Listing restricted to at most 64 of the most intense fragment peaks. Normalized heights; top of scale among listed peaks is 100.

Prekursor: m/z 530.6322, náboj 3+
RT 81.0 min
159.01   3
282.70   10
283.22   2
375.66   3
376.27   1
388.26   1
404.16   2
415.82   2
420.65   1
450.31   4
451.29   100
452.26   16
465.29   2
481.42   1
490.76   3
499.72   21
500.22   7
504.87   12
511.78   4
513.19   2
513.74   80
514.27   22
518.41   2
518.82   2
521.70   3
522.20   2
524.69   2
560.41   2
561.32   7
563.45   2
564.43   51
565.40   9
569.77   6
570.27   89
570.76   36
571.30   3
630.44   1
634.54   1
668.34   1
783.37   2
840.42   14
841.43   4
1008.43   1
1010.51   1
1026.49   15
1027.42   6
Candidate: [+304.2071]-FSEDGWLK[+304.2071] (99%)
Chemical formula: C62[13C]14H114N12[15N]4O20 | Error: +0.1 ppm | Intensity explained: 63% | Neutral mass: 1588.875 Da | Order not shown by the fragments: S2-E3
Assignments: 451.29 = y1; 564.43 = y2; 282.70 = y2^2; 375.66 = y3^2; 569.77 = y7^2; 668.34 = b3; 783.37 = b4; 840.42 = b5; 1026.49 = b6; 513.74 = b6^2; 570.76 = b7^2; 504.87 = b6-H2O^2; 524.69 = precursor-H2O^3; 159.01 = immonium W; 565.40 = y2 M+1; 841.43 = b5 M+1; 1027.42 = b6 M+1

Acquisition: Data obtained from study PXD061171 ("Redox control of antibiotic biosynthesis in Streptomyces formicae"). Organism of origin: Streptomyces formicae. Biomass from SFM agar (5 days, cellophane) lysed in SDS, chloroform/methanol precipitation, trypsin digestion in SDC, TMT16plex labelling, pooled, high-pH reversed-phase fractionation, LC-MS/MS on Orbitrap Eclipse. Digestion: trypsin. These are CID spectra acquired on Orbitrap Eclipse. The fragment scans are low resolution (about ±0.5 m/z).